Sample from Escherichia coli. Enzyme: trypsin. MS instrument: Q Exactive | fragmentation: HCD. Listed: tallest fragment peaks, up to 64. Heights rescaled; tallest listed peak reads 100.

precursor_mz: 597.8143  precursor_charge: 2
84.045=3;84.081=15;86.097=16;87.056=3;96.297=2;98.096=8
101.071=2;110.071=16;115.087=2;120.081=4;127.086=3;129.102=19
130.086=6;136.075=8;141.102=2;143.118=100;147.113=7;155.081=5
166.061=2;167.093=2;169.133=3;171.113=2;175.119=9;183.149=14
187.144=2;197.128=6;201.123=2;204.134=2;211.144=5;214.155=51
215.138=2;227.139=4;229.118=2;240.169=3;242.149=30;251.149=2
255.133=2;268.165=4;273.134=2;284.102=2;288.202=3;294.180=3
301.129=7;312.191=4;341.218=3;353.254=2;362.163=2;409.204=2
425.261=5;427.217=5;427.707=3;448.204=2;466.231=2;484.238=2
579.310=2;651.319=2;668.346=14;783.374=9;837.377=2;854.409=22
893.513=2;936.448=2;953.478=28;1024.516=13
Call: (cam)-LAVADNEHLR
Estimated probability: 85%
Runners-up: -
Explained intensity: 66%
Bond coverage: 8 of 9
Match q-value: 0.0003
Organism: Escherichia coli
Observed mass: 1193.614 Da
Interpreted peaks:
ion	m/z
y1+	175.119
y2+	288.202
y3+	425.261
y5+	668.346
y6+	783.374
y7+	854.409
y7++	427.707
y8+	953.478
y9+	1024.516
b1+	171.113
b2+	242.149
b3+	341.218
y5-NH3+	651.319
y7-NH3+	837.377
y8-NH3+	936.448
a1+	143.118
a2+	214.155
internal-HL	251.149
immonium E-H2O	84.045
immonium L/I	86.097
immonium N	87.056
immonium H	110.071